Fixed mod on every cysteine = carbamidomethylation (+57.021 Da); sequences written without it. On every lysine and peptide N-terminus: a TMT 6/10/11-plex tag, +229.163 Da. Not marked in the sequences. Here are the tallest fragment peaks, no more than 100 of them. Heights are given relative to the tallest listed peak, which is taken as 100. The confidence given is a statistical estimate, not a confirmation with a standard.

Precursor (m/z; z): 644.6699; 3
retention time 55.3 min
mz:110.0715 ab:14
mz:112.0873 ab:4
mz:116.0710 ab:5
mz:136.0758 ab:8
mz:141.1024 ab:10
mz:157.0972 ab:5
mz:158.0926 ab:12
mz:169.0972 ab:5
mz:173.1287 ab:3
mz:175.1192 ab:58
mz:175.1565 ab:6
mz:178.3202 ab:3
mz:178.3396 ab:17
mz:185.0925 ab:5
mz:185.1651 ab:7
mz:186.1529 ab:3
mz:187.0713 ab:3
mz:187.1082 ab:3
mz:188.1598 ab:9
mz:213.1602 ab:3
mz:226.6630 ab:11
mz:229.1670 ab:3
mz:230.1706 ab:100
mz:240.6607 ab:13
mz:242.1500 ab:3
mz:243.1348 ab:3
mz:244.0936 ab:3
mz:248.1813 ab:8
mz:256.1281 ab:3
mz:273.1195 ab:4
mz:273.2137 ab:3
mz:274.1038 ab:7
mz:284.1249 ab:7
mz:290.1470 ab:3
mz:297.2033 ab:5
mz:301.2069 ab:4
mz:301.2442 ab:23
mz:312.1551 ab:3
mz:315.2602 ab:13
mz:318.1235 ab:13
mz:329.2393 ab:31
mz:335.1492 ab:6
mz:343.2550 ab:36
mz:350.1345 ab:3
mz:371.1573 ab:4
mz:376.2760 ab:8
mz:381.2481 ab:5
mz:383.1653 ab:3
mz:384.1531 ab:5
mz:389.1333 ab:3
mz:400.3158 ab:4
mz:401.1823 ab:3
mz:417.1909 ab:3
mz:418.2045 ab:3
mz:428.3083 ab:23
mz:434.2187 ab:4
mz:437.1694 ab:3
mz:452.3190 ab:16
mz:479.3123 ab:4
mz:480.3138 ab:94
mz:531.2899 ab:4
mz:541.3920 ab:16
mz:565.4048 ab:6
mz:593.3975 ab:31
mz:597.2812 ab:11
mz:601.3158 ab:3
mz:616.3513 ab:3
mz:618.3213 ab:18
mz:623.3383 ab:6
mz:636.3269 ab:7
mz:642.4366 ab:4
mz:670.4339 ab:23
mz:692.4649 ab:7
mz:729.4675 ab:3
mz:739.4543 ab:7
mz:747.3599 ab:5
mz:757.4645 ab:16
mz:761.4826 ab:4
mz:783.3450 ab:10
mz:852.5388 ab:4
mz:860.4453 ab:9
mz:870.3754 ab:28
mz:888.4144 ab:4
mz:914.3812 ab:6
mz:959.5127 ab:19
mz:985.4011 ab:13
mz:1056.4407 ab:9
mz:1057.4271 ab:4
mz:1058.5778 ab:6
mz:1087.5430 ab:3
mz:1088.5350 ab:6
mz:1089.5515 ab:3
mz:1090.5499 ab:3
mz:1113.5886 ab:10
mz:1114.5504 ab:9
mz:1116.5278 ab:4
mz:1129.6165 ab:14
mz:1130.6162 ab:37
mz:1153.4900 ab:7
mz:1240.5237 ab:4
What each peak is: y1 +R (175.12) | y2 +C (335.15) | y3 +V (434.22) | y4 +Y (597.28) | y6 +GE (783.35) | y7 +S (870.38) | y8 +D (985.40) | y9 +A (1056.44) | y10 +P (1153.49) | y11 +S (1240.52) | b1 +L (343.26) | b2 +H (480.31) | b2^2+ (240.66) | b3 +L (593.40) | b3^2+ (297.20) | b4 +V (692.46) | y1-17 (158.09) | y2-17 (318.12) | y3-17 (417.19) | b5-18 (761.48) | b5-18^2+ (381.25) | a1 (315.26) | a2 (452.32) | a3 (565.40) | internal PA-28 (141.10) | internal SP-28 (157.10) | internal PA (169.10) | internal SP (185.09) | internal LV-28 (185.17) | internal AD (187.07) | internal VS (187.11) | internal LV (213.16) | internal SPA (256.13) | internal ADS (274.10) | internal PAD (284.12) | internal GEY (350.13) | internal SPAD (371.16) | internal DSGE (389.13) | internal SGEY (437.17) | imm(H) (110.07) | imm(R-17) (112.09) | imm(Y) (136.08) | whole tag (230.17)
Possible sequences:
#1 LHLVSPADSGEYVCR, probability 99%
Chemical formula: C81[13C]4H135N22[15N]O26S | Calculated mass: 1930.9774 Da | Precursor error: +5.4 ppm | Share of listed intensity explained: 57% | Backbone bonds with an ion: 13 of 14 | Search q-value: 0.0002 | Protein: Basement membrane-specific heparan sulfate proteoglycan core protein (HSPG2, P98160) | Protein's organism: Homo sapiens | Precursor neutral mass: 1930.988 Da | Order taken from the database: G10-E11
Further peaks fit a co-eluting peptide: VVIESLQDR, 2+, precursor 644.38. Ions: y2 (290.15) | y3 (418.20) | b2 (428.31) | y4 (531.29) | b3 (541.39) | y5 (618.32) | b4 (670.43) | y6 (747.36) | b5 (757.46) | y7 (860.45) | y8 (959.51)

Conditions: Taxon: Homo sapiens. Conditions of this sample: material: lower extremity artery. Digested with trypsin. The instrument in this experiment was TripleTOF 5600; ions were fragmented by HCD.